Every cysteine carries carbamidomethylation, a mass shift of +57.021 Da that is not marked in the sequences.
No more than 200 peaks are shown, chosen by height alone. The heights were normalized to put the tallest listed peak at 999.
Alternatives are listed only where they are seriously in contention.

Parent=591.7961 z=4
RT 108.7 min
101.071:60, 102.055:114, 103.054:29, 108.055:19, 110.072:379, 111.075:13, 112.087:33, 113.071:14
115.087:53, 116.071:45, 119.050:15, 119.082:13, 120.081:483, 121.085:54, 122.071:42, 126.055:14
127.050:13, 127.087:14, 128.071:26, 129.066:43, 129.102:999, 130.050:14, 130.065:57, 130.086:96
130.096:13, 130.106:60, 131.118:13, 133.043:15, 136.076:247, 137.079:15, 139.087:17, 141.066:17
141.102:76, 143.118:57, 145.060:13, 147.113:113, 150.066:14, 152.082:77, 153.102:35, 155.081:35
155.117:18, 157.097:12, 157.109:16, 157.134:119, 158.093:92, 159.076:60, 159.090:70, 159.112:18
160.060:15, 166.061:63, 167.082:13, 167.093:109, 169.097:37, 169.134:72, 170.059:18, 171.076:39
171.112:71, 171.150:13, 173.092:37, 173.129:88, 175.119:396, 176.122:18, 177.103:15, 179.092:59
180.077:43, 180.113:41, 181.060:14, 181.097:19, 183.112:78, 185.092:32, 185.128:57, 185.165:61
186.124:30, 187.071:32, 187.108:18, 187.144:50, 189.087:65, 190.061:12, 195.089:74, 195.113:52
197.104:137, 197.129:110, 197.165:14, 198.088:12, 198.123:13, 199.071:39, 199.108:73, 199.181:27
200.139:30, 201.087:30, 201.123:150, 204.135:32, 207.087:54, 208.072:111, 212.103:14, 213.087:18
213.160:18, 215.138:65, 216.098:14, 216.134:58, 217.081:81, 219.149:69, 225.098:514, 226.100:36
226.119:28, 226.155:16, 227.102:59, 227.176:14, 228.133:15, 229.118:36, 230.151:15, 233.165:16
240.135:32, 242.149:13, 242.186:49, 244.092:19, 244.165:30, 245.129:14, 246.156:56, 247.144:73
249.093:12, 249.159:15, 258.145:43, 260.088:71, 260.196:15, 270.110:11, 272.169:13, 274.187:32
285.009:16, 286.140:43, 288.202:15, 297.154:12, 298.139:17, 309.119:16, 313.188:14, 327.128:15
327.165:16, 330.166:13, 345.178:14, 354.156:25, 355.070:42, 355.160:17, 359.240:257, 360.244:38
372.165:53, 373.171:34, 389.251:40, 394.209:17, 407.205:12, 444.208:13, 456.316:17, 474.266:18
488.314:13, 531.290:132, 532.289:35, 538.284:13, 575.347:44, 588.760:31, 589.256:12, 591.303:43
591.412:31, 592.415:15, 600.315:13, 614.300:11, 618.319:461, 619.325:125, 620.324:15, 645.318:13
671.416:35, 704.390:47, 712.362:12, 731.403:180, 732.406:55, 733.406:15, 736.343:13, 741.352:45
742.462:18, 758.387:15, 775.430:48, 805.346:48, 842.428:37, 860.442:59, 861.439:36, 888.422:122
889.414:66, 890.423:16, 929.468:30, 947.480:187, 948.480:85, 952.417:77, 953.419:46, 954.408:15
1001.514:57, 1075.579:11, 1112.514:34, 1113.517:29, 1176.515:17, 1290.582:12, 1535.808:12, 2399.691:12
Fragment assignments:
102.055 → imm E
110.072 → imm H
111.075 → imm H 13C
112.087 → imm R-NH3
120.081 → imm F
121.085 → imm F 13C
157.109 → y1-H2O
158.093 → y1-NH3
175.119 → y1
176.122 → y1 13C
197.104 → a2
207.087 → b2-H2O
225.098 → b2
226.100 → b2 13C
240.135 → ISG-H2O internal
246.156 → y2
258.145 → ISG internal
260.088 → SGD internal
286.140 → GDL internal
327.165 → KSE-H2O internal
330.166 → TDL internal
345.178 → KSE internal
354.156 → b3-H2O
359.240 → y3
360.244 → y3 13C
372.165 → b3
373.171 → ISGD internal
407.205 → b7^2+
474.266 → y4
531.290 → y5
532.289 → y5 13C
538.284 → y10^2+
588.760 → b10^2+
589.256 → b10^2+ 13C
600.315 → y6-H2O
618.319 → y6
619.325 → y6 13C
620.324 → y6 13C2
731.403 → y7
732.406 → y7 13C
733.406 → y7 13C2
842.428 → y8-H2O
860.442 → y8
861.439 → y8 13C
929.468 → y9-H2O
947.480 → y9
948.480 → y9 13C
1075.579 → y10
1112.514 → b10-CH4SO
1113.517 → b10-CH4SO 13C
1176.515 → b10
Ranking:
1. SHFGRDLM[Oxidation]TDLKSEISGDLAR, 0.99
Mods: oxidation on M8 | Share of listed intensity explained: 41% | Source protein: Annexin A6 (ANXA6, P08133) | Protein positions: 407-427 | Precursor neutral mass: 2363.155 Da | Order taken from the database: S1-H2, G4-L7, M8-D10

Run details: Species: Homo sapiens. Experimental condition: strain: HUVEC (primary human umbilical vein endothelial cells); material: endothelial cells; extract: cytoplasmic protein fraction; treatment: untreated control; method: Q Exactive, data-dependent acquisition, label-free. The digest was prepared with trypsin. Tandem mass spectra were obtained by HCD.